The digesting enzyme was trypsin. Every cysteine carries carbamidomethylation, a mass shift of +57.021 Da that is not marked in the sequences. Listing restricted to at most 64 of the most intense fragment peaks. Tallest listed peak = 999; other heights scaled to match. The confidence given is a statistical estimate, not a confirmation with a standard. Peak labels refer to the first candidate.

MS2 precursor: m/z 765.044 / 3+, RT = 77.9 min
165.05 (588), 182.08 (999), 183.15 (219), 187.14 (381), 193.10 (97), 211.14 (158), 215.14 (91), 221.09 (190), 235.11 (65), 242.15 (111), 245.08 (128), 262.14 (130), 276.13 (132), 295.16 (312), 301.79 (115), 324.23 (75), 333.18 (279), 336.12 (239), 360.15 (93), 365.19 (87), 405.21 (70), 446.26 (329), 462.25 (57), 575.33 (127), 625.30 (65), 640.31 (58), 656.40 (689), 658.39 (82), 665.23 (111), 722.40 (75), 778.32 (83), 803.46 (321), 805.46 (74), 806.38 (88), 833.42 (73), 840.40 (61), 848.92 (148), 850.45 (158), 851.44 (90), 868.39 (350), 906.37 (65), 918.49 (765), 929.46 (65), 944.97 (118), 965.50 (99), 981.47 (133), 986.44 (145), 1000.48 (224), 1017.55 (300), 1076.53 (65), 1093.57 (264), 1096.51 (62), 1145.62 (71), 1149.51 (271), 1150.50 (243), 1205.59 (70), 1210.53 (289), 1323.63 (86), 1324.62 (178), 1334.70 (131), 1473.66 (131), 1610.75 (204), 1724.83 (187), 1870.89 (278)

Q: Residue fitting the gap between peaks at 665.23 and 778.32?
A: The residue matching the gap of 113.09 is leucine or isoleucine (L/I), residue mass 113.08.

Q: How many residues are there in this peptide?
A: Residues: 19.

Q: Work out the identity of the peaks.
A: y1 +Y (182.08); y2 +L (295.16); y14++ (850.45); b2 +YG (221.09); b3 +D (336.12); b6 +EEA (665.23); b7 +L (778.32); b8 +Q (906.37); b10 +KD (1149.51); b13 +PIN (1473.66); b14 +H (1610.75); b16 +LF (1870.89); y3-H2O (405.21); a2 (193.10); internal-INH (365.19); internal-PINH (462.25); internal-PINHLF (722.40)

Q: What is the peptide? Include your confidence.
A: YGDEEALQKDPINHLFQLY (firm, 99%)

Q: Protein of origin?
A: arginine--tRNA ligase (SMACR_08028, A0A8S8ZRE2), residues 309 to 327.

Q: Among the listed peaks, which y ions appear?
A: y1, y2 and y14.